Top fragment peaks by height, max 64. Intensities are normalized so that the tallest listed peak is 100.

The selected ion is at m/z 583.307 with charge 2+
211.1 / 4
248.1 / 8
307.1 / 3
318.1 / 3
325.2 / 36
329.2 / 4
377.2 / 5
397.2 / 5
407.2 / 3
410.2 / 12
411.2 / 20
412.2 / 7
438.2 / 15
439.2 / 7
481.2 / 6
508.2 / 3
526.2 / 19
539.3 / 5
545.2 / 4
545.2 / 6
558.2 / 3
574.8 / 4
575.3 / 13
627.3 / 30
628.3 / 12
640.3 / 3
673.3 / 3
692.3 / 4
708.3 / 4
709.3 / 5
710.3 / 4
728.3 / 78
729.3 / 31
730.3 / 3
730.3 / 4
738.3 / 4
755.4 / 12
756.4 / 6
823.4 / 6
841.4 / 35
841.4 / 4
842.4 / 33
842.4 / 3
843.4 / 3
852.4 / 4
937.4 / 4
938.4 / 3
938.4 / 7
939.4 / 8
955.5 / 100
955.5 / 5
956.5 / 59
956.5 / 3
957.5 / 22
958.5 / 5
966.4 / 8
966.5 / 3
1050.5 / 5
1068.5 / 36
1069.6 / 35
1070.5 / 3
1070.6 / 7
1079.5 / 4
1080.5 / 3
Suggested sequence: PLNLTTDYTK, 99%
Modified residues: none; Chemical formula: C52H84N12O18; Calculated mass: 1164.6027 Da; Share of listed intensity explained: 64%; Bond coverage: 8 of 9; Specificity: one end was not made by the enzyme; Stretches of unproven order: T9-K10
Annotated peaks: 211.1 b2 | 248.1 y2 | 307.1 b3-18 | 325.2 b3 | 410.2 a4 | 411.2 y3 | 412.2 y3 13C | 438.2 b4 | 508.2 y4-18 | 526.2 y4 | 539.3 b5 | 575.3 prec-17(2+) | 627.3 y5 | 628.3 y5 13C | 640.3 b6 | 728.3 y6 | 729.3 y6 13C | 738.3 b7-17 | 755.4 b7 | 756.4 b7 13C | 823.4 y7-18 | 841.4 y7 | 937.4 y8-18 | 938.4 y8-17 | 955.5 y8 | 1050.5 y9-18 | 1068.5 y9

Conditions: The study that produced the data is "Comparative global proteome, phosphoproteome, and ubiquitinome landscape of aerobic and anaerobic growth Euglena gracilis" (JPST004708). In terms of species, the sample is from Euglena gracilis. Conditions of this sample: strain: NIES-48; material: cells; treatment: aerobic; medium: nitrogen-free modified Cramer-Myers medium pH 3.5; extract: K-epsilon-GG ubiquitin remnant peptide enrichment; method: timsTOF HT, 60 min gradient, DDA. The peptides come from proteins digested with trypsin. Fragments were measured at unit resolution, so match them within 0.5 m/z.